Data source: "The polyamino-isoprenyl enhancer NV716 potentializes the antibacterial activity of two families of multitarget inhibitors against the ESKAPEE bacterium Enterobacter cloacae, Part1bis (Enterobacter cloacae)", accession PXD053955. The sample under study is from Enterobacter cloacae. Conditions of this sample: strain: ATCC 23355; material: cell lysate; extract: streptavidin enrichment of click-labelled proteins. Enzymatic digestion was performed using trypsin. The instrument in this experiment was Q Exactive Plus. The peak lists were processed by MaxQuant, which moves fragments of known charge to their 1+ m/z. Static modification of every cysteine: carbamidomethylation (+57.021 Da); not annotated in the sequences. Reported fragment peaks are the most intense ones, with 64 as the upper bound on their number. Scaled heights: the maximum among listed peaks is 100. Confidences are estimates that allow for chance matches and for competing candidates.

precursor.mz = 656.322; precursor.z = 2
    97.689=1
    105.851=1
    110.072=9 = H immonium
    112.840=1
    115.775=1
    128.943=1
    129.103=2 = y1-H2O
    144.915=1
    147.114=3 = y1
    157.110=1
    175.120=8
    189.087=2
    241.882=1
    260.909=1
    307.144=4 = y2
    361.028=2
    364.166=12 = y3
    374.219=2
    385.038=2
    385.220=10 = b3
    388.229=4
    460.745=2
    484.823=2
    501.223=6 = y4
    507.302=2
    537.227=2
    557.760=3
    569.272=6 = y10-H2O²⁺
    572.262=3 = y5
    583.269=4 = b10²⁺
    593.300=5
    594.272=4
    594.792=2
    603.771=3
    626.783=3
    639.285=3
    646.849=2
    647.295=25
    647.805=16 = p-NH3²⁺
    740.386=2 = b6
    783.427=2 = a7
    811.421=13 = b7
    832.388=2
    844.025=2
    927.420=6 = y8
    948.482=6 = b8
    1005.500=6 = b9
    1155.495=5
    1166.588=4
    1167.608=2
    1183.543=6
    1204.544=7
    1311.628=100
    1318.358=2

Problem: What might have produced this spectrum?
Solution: RLDHFAAHGCK
ID confidence: 99%
Alternative assignments: -

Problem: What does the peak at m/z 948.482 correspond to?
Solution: The ion at m/z 948.482 is b8, corresponding to the first 8 residues (RLDHFAAH), charge 1+.

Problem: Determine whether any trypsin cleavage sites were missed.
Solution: The missed-cleavage count is 1, with no cut after R1.